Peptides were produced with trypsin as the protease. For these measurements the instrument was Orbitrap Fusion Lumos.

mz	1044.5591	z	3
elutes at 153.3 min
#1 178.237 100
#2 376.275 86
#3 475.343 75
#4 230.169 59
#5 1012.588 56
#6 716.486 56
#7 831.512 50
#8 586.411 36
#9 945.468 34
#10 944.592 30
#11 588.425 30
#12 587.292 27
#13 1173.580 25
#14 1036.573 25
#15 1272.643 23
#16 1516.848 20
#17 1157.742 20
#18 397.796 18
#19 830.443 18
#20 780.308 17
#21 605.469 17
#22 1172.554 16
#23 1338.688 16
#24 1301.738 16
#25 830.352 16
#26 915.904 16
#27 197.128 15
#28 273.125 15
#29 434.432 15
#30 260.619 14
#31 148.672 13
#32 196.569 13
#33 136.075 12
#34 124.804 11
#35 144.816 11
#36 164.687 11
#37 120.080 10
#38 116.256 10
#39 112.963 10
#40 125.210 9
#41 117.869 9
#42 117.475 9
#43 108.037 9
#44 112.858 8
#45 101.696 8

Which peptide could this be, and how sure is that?
LEDK[TMT6plex]DDLDVTELTNEDLLDQLVK[TMT6plex] [99%]

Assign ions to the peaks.
230.17 (intact tag); 376.28 (y1); 475.34 (y2); 587.29 (b8^2); 588.43 (y3); 716.49 (y4); 830.44 (b5); 831.51 (y5); 944.59 (y6); 945.47 (b6); 1173.58 (b8); 1272.64 (b9); 1301.74 (y9); 1516.85 (y11)

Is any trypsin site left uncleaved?
1 altogether: after K4.

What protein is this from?
Thymopoietin (TMPO, A0ABI7Z603), residues 104 to 126.